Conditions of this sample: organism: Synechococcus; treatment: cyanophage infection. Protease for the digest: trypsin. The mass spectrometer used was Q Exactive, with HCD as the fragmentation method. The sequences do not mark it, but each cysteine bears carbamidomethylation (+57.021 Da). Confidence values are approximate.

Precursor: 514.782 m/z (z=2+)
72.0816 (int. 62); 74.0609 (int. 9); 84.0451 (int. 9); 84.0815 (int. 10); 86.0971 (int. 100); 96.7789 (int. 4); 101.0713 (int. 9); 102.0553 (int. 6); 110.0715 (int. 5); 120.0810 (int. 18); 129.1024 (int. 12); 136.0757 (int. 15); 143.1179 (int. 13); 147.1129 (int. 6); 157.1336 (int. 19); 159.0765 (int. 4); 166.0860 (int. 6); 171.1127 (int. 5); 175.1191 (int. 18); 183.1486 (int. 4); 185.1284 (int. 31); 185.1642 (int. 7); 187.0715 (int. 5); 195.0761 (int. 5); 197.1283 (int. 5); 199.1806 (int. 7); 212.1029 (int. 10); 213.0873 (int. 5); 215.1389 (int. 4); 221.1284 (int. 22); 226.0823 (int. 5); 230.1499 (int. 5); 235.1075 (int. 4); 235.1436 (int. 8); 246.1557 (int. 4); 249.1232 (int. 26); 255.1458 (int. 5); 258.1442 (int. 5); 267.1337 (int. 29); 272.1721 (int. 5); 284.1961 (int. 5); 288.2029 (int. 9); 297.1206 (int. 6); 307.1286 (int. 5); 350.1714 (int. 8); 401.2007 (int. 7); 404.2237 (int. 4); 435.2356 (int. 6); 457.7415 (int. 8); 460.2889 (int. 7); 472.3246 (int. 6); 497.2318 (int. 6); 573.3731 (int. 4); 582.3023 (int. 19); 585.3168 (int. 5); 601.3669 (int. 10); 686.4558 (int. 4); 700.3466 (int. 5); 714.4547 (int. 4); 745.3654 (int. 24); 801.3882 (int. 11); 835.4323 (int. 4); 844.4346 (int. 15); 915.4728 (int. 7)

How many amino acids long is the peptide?
The peptide is 8 residues long.

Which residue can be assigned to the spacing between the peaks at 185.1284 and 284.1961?
The spacing comes out at 99.0677. That corresponds to valine (V), residue mass 99.0684.

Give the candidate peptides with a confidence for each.
LAVYFYPR
Certainty: 0.99
Alternatives: none in contention

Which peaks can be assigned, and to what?
72.0816 -> imm. V, 86.0971 -> imm. L/I, 120.0810 -> imm. F, 136.0757 -> imm. Y, 143.1179 -> AV-CO internal, 157.1336 -> a2, 171.1127 -> AV internal, 175.1191 -> y1, 185.1284 -> b2, 255.1458 -> y2-NH3, 272.1721 -> y2, 284.1961 -> b3, 435.2356 -> y3, 582.3023 -> y4, 745.3654 -> y5, 844.4346 -> y6, 915.4728 -> y7

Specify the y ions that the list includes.
y1, y2, y3, y4, y5, y6 and y7.

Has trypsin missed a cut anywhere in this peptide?
Zero.